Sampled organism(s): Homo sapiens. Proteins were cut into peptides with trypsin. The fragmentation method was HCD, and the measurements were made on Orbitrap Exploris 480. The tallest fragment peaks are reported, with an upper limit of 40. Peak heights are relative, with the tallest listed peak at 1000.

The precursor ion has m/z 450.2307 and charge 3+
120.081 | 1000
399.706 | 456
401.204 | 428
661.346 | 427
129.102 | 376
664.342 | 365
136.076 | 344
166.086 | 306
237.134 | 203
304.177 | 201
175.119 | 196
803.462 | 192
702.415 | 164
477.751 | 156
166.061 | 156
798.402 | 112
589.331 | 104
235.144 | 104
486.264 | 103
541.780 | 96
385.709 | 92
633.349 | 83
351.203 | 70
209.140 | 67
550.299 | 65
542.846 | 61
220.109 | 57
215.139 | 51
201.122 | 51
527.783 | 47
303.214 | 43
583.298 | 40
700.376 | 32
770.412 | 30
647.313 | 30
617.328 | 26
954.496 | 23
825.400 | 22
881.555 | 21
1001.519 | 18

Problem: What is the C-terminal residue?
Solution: Phenylalanine, symbol F.

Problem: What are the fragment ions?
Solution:
120.081,imm. F
136.076,imm. Y
166.086,y1
209.140,HV-CO internal
237.134,HV internal
304.177,b2
399.706,b6 2+
477.751,b8 2+
541.780,b9 2+
583.298,b10-H2O 2+
633.349,a5
661.346,b5
770.412,a6
798.402,b6
954.496,b8

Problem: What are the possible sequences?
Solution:
  RFPPYHVGQTF, probability 99%

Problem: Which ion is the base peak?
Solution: The annotation at m/z 120.081 is imm. F, which stands for the immonium ion of phenylalanine.

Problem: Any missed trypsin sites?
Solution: Total missed: 1 (after R1).